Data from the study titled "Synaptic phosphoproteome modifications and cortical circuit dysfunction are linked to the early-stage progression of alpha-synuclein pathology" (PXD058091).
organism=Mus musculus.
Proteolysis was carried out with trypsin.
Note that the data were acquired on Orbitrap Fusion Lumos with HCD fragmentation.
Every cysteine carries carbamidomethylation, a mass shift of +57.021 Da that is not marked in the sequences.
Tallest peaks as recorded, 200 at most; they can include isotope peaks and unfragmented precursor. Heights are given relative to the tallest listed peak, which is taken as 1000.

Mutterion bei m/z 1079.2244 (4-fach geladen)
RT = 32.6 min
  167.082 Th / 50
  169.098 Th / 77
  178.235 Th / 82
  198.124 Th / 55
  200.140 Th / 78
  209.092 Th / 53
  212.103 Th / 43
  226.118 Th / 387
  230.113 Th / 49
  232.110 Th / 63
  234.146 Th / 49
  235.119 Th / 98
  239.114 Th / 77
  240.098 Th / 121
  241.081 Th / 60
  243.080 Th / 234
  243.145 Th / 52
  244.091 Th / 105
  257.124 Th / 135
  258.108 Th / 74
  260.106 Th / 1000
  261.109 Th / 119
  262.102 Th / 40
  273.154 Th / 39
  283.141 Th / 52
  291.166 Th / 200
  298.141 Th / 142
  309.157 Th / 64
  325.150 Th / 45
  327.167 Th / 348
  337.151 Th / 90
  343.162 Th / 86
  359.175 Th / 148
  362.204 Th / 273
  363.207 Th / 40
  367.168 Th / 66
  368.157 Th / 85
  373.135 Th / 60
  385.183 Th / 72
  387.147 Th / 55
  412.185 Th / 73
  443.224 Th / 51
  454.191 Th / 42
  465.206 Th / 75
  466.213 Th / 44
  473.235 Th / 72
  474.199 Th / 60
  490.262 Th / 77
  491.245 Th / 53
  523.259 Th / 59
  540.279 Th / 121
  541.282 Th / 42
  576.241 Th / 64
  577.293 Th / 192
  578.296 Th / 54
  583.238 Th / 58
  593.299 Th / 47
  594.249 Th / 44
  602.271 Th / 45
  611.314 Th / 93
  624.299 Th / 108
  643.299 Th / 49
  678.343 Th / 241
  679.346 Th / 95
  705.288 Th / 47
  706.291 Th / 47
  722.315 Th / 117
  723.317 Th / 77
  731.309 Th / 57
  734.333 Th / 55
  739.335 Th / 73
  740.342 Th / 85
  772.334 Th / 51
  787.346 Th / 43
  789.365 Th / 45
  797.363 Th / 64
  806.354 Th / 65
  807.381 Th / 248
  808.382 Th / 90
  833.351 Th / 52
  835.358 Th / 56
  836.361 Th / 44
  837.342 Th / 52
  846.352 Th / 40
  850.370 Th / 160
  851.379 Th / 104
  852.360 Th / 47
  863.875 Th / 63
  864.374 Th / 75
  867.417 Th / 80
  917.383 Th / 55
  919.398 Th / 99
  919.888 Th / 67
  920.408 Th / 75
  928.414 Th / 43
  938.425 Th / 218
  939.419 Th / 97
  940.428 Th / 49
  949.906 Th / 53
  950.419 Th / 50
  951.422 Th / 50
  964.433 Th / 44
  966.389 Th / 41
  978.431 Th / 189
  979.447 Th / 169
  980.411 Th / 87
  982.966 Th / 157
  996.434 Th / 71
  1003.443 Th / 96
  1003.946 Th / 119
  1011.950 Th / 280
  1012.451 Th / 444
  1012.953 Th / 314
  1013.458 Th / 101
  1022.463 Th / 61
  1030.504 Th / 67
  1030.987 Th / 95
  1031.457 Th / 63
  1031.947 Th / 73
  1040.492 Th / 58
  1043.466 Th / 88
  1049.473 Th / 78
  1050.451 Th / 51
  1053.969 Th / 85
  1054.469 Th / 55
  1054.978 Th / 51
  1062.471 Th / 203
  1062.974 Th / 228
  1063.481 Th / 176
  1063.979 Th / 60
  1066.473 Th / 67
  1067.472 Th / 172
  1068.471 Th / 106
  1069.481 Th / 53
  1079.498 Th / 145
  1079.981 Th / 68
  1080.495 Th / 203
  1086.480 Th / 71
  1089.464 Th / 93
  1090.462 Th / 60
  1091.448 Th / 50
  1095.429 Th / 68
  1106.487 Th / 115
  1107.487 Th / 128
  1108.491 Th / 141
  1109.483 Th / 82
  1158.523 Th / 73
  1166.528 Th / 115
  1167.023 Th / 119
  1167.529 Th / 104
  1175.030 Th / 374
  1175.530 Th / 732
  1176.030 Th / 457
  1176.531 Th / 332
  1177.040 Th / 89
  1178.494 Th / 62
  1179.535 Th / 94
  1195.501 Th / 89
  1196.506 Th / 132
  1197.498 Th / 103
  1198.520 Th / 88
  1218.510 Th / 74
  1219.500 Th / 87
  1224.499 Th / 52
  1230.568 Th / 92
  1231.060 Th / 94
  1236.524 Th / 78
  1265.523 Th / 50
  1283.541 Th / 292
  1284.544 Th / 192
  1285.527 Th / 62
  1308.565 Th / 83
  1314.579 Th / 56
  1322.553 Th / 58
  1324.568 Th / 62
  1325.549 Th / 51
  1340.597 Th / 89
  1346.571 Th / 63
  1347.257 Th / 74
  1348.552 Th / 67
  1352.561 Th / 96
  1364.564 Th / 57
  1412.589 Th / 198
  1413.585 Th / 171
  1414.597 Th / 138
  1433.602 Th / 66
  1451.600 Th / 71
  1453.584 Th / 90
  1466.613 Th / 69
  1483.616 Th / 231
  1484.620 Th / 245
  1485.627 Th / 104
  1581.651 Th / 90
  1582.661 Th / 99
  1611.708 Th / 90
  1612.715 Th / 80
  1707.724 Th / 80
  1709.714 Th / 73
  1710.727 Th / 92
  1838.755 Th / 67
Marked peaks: 234.146 y2 +SK, 291.166 y3 +G, 362.204 y4 +A, 490.262 y5 +Q, 577.293 y6 +S, 678.343 y7 +T, 807.381 y8 +E, 938.425 y9 +M, 1067.472 y10 +E, 1196.506 y11 +E, 1283.541 y12 +S, 1412.589 y13 +E, 1483.616 y14 +A, 1611.708 y15 +K, 806.354 y15²⁺, 1011.950 y19²⁺, 1062.471 y20²⁺ +T, 1175.030 y22²⁺ +PQ, 260.106 b2 +MQ, 359.175 b3 +V, 474.199 b4 +D, 731.309 b6 +QE, 1195.501 b10, 1453.584 b12 +EE, 1581.651 b13 +Q, 1709.714 b14 +Q, 919.398 b15²⁺ +Q, 273.154 y3-H2O, 473.235 y5-NH3, 789.365 y8-H2O, 1050.451 y10-NH3, 1265.523 y12-H2O, 1466.613 y14-NH3, 797.363 y15-H2O²⁺, 1003.443 y19-NH3²⁺, 1053.969 y20-NH3²⁺, 1166.528 y22-NH3²⁺, 243.080 b2-NH3, 1178.494 b10-NH3, 846.352 b14-H2O²⁺, 232.110 a2, 169.098 int. PA, 198.124 int. QP-CO, 200.140 int. KA, 212.103 int. QT-H2O, 226.118 int. QP, 230.113 int. QT, 235.119 int. PH, 239.114 int. HT, 240.098 int. QE-H2O, 243.145 int. NK, 244.091 int. DQ, 257.124 int. QQ, 258.108 int. QE, 298.141 int. PAE, 309.157 int. PQT-H2O, 327.167 int. PQT, 343.162 int. QVD, 368.157 int. HTE, 373.135 int. DQE, 385.183 int. QQQ, 412.185 int. PAEN, 443.224 int. AENK, 465.206 int. EPHT, 540.279 int. PAENK, 594.249 int. PHTEE, 611.314 int. PAENKA, 624.299 int. PQTPAE, 722.315 int. PHTEEQ, 261.109 b2 13C, 363.207 y4 13C, 466.213 int. EPHT 13C, 541.282 int. PAENK 13C, 578.296 y6 13C, 679.346 y7 13C, 723.317 int. PHTEEQ 13C, 808.382 y8 13C, 1003.946 y19-NH3²⁺ 13C, 1012.451 y19²⁺ 13C, 1012.953 y19²⁺ 13C2, 1013.458 y19²⁺ 13C3, 1054.469 y20-NH3²⁺ 13C, 1054.978 y20-NH3²⁺ 13C2, 1062.974 y20²⁺ 13C, 1063.481 y20²⁺ 13C2, 1063.979 y20²⁺ 13C3, 1068.471 y10 13C, 1069.481 y10 13C2, 1167.023 y22-NH3²⁺ 13C, 1167.529 y22-NH3²⁺ 13C2, 1175.530 y22²⁺ 13C, 1176.030 y22²⁺ 13C2, 1176.531 y22²⁺ 13C3, 1284.544 y12 13C, 1413.585 y13 13C, 1414.597 y13 13C2, 1484.620 y14 13C, 1485.627 y14 13C2, 1582.661 b13 13C, 1612.715 y15 13C, 1710.727 b14 13C
Potential peptides:
1) MQVDQEEPHTEEQQQQPQTPAENKAESEEMETSQAGSK 0.99
Modifications: none; Monoisotopic mass: 4312.8608 Da; Share of listed intensity explained: 66%; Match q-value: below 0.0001; Species: Mus musculus; Residues whose order the peaks leave open: M1-Q2, Q5-E6, E7-T10, P17-Q18, P20-N23, S37-K38